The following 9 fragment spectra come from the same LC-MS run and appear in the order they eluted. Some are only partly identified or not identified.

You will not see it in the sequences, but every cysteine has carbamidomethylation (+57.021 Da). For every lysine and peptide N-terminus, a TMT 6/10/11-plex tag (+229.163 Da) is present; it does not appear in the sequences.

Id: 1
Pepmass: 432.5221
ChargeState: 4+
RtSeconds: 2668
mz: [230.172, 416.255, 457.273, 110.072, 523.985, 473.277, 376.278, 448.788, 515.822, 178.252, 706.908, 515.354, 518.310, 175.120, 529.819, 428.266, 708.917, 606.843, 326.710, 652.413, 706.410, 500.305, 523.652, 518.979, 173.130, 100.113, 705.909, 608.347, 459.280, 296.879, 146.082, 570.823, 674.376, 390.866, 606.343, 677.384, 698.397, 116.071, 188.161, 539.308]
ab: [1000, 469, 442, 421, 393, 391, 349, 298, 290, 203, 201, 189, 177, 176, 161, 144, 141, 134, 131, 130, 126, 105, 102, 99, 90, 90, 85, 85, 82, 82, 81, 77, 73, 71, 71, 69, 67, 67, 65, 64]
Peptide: KEDNLHRK (0.85)
Precursor mass error: +7.8 ppm
Cleavages seen: 5 of 7
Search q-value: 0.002
Fragment ions: 376.278 -> y1; 448.788 -> y5++; 570.823 -> y7++; 416.255 -> b3++; 473.277 -> b4++; 529.819 -> b5++; 515.354 -> y2-NH3; 652.413 -> y3-NH3; 326.710 -> y3-NH3++; 428.266 -> prec-NH3++++; 110.072 -> H immonium; 230.172 -> cleaved tag

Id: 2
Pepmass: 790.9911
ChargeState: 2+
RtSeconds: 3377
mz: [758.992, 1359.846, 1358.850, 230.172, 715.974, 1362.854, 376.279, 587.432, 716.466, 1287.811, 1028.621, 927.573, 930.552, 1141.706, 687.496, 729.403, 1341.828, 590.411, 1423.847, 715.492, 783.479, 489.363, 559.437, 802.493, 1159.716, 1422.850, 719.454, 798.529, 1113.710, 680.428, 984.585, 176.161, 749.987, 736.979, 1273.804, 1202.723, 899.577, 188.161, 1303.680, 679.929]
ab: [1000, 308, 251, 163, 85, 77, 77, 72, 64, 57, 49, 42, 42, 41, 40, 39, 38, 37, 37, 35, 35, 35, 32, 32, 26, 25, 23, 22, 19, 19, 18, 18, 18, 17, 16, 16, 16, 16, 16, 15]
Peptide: KQM[+15.9949]ETIK (0.90)
Precursor mass error: +6.4 ppm
Cleavages seen: 6 of 6
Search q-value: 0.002
Fragment ions: 376.279 -> y1; 489.363 -> y2; 590.411 -> y3; 719.454 -> y4; 587.432 -> b1; 715.492 -> b2; 802.493 -> y5-CH4SO; 930.552 -> y6-CH4SO; 798.529 -> b3-CH4SO; 927.573 -> b4-CH4SO; 1028.621 -> b5-CH4SO; 1141.706 -> b6-CH4SO; 559.437 -> a1; 687.496 -> a2; 758.992 -> prec-CH4SO++; 230.172 -> cleaved tag

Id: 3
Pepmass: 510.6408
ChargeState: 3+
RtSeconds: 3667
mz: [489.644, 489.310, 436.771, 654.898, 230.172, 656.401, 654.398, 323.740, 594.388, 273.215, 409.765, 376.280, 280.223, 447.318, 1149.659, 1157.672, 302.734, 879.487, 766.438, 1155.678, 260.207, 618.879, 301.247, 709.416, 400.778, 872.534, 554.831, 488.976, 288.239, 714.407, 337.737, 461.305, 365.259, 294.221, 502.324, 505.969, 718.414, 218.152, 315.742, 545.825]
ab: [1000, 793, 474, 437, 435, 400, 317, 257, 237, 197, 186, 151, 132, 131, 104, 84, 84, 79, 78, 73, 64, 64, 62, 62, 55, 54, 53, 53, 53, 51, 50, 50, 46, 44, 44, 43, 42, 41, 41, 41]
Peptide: KSM[+15.9949]DFAK (0.90)
Precursor mass error: +7.4 ppm
Cleavages seen: 6 of 6
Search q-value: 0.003
Fragment ions: 376.280 -> y1; 447.318 -> y2; 594.388 -> y3; 709.416 -> y4; 294.221 -> b1++; 337.737 -> b2++; 879.487 -> y6-CH4SO; 872.534 -> b4-CH4SO; 489.310 -> prec-CH4SO+++; 230.172 -> cleaved tag; 489.644 -> prec-CH4SO+++ isotope

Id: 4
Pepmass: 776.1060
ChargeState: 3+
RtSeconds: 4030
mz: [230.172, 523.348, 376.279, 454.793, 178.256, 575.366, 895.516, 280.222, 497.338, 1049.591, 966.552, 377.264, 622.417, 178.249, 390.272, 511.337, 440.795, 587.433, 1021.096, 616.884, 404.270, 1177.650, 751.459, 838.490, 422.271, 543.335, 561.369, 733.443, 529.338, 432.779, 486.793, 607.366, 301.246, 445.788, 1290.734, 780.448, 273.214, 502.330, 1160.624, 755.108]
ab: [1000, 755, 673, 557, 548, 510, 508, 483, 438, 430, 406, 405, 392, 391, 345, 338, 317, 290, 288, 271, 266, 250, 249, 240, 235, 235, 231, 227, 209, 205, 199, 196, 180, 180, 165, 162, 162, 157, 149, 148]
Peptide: KM[+15.9949]HTIQM[+15.9949]AGSEVFK (0.99)
Precursor mass error: +7.2 ppm
Cleavages seen: 11 of 13
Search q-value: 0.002
Fragment ions: 376.279 -> y1; 523.348 -> y2; 622.417 -> y3; 751.459 -> y4; 838.490 -> y5; 895.516 -> y6; 966.552 -> y7; 587.433 -> b1; 486.793 -> b4++; 543.335 -> b5++; 607.366 -> b6++; 1049.591 -> y8-CH4SO; 1177.650 -> y9-CH4SO; 1290.734 -> y10-CH4SO; 230.172 -> cleaved tag

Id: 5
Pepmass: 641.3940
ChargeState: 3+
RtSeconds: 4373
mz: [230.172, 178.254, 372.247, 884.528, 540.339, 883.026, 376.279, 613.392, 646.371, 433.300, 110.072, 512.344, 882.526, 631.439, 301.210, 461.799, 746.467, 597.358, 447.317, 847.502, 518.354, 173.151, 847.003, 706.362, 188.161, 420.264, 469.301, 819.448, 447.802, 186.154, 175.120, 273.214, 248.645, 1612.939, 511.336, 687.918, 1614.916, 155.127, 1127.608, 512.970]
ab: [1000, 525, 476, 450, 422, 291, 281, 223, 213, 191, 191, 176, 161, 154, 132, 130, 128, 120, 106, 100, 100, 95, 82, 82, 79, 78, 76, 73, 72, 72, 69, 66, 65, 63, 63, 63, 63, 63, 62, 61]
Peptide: SSQSSIKDLAAK (0.99)
Precursor mass error: +7.7 ppm
Cleavages seen: 7 of 11
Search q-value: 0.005
Fragment ions: 376.279 -> y1; 447.317 -> y2; 518.354 -> y3; 631.439 -> y4; 746.467 -> y5; 706.362 -> b5; 819.448 -> b6; 646.371 -> b8++; 230.172 -> cleaved tag

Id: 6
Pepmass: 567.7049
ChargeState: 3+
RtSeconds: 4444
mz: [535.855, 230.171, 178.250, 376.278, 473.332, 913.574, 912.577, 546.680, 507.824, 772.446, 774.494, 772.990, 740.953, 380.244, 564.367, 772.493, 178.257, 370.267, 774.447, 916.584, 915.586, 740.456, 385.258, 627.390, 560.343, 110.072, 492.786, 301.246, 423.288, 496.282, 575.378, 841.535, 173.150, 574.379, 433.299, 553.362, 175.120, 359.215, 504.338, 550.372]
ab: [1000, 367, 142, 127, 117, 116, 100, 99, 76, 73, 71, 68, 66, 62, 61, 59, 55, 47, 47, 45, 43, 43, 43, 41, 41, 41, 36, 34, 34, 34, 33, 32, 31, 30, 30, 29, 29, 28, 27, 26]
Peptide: EALKNITPK (0.80)
Fragment ions: 376.278 -> y1; 473.332 -> y2; 574.379 -> y3; 359.215 -> b1; 507.824 -> b5++; 564.367 -> b6++; 230.171 -> cleaved tag

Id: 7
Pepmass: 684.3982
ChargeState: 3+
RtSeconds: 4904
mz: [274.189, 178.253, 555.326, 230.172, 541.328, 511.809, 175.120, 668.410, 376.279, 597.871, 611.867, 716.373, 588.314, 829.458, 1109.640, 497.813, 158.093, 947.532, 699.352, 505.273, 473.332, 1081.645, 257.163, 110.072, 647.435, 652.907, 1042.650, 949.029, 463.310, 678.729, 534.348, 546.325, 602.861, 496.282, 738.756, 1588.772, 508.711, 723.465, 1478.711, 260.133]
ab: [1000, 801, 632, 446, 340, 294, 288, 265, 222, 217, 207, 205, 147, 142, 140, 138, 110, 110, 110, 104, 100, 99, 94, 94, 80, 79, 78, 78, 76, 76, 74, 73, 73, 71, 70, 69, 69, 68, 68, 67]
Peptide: KGTYNSIIQAAGDVR (0.95)
Precursor mass error: +7.3 ppm
Cleavages seen: 7 of 14
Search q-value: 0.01
Fragment ions: 175.120 -> y1; 274.189 -> y2; 588.314 -> y6; 716.373 -> y7; 829.458 -> y8; 511.809 -> b5++; 1109.640 -> b6; 555.326 -> b6++; 611.867 -> b7++; 668.410 -> b8++; 158.093 -> y1-NH3; 257.163 -> y2-NH3; 699.352 -> y7-NH3; 546.325 -> b6-H2O++; 602.861 -> b7-H2O++; 1081.645 -> a6; 678.729 -> prec-NH3+++; 230.172 -> cleaved tag

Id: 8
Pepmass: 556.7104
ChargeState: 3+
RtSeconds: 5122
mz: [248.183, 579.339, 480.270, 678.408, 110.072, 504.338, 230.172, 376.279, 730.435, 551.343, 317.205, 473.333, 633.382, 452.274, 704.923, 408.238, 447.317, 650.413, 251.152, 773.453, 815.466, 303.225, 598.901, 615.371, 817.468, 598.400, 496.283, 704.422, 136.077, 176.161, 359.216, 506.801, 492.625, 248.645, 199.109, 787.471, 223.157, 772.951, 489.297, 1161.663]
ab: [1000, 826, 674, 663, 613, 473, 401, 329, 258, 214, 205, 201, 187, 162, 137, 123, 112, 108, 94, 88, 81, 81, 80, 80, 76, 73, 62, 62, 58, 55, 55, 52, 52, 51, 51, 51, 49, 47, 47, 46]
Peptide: none found

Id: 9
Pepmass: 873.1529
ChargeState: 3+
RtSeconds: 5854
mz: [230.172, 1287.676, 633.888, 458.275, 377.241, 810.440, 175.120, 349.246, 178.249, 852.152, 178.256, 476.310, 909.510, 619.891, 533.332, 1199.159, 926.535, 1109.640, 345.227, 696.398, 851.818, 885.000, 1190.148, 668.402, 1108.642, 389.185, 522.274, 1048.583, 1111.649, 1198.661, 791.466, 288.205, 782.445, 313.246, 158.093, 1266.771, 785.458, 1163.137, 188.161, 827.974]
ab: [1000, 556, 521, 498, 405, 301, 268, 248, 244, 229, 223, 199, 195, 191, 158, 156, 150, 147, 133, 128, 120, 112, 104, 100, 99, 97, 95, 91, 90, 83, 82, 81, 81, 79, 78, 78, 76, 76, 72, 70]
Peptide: FVGYNVKPYQNVIDSM[+15.9949]LR (0.99)
Precursor mass error: +8.7 ppm
Cleavages seen: 12 of 17
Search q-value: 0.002
Fragment ions: 175.120 -> y1; 288.205 -> y2; 522.274 -> y4; 377.241 -> b1; 476.310 -> b2; 533.332 -> b3; 696.398 -> b4; 810.440 -> b5; 909.510 -> b6; 1266.771 -> b7; 633.888 -> b7++; 827.974 -> b10++; 885.000 -> b11++; 1048.583 -> b14++; 158.093 -> y1-NH3; 458.275 -> y4-CH4SO; 785.458 -> y7-CH4SO; 1287.676 -> y11-CH4SO; 349.246 -> a1; 668.402 -> a4; 782.445 -> a5; 851.818 -> prec-CH4SO+++; 389.185 -> internal-PYQ; 230.172 -> cleaved tag; 852.152 -> prec-CH4SO+++ isotope

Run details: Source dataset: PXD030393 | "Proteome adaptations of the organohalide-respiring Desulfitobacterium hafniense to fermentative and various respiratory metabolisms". Sampled organism(s): Desulfitobacterium hafniense DCB-2. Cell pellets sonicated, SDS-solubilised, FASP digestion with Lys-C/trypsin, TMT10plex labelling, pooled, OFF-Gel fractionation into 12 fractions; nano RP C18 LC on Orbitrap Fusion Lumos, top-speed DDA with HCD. Sample details: strain: DCB-2; material: cells; extract: OFF-Gel peptide fraction; fraction: 11. Digestion enzyme: trypsin. The instrument in this experiment was Orbitrap Fusion Lumos; ions were fragmented by HCD.